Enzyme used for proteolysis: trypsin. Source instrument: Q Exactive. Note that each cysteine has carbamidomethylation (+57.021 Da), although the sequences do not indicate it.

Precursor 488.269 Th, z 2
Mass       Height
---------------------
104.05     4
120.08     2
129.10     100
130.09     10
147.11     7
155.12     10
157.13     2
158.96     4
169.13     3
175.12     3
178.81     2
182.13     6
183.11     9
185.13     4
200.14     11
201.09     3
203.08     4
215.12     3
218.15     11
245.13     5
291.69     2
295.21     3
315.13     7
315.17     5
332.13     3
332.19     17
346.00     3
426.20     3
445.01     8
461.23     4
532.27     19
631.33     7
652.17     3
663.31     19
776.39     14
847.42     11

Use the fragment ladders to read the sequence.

Precursor (2+) at m/z 488.269: neutral mass 974.523 Da.

y series, C-terminal end first, starting from the mass of water plus a proton (19.018):
y1 147.11: +128.09 = K
y2 218.15: +71.04 = A
y3 332.19: +114.04 = N
y4 461.23: +129.04 = E
y5 532.27: +71.04 = A
y6 663.31: +131.04 = M
y7 776.39: +113.08 = L/I
y8 847.42: +71.03 = A
From the final y ion to the whole peptide (MH+): 128.11 = K

The match is the peptide KALMAENAK. Its calculated mass is 974.522 Da. The ladders do not distinguish L from I.

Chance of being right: 99%
Peak identities: 147.11 -> y1; 218.15 -> y2; 332.19 -> y3; 461.23 -> y4; 532.27 -> y5; 663.31 -> y6; 776.39 -> y7; 847.42 -> y8; 200.14 -> b2; 129.10 -> y1-H2O; 130.09 -> y1-NH3; 315.17 -> y3-NH3; 182.13 -> b2-H2O; 183.11 -> b2-NH3; 295.21 -> b3-H2O; 157.13 -> int AL-CO; 185.13 -> int AL; 201.09 -> int AE; 203.08 -> int MA; 245.13 -> int LM; 315.13 -> int AEN; 332.13 -> int MAE; 104.05 -> Imm-M